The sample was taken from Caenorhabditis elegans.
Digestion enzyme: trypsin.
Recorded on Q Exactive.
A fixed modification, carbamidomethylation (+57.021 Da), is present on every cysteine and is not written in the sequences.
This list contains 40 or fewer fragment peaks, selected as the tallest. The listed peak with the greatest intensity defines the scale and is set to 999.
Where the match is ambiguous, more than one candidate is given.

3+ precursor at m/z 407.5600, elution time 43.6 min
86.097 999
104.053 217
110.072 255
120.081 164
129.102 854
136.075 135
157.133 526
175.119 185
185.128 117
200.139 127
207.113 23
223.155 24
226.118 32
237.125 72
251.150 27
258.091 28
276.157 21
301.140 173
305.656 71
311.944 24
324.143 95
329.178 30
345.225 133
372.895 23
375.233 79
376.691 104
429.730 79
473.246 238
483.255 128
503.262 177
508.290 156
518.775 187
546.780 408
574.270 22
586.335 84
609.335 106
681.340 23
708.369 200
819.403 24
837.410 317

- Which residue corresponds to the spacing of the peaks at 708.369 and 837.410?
  Between the peaks lies a gap of 129.041, matching glutamate (E), for which the residue mass is 129.043.

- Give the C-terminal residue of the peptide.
  Arginine (R)

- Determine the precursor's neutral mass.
  With 1.00728 as the proton mass, (m/z − 1.00728) × 3 = 1219.658 Da.

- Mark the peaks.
  - y1+ +R, 175.12
- y3+ +SI, 375.23
- y6+ +GFE, 708.37
- y7+ +E, 837.41
- y8++ +K, 483.26
- y9++ +A, 518.78
- b2+ +AI, 185.13
- y7-H2O+, 819.40
- a2+, 157.13
- internal AK, 200.14
- immonium L/I, 86.10
- immonium F, 120.08

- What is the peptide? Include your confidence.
  AIAKEGFESIR [confident, 99%]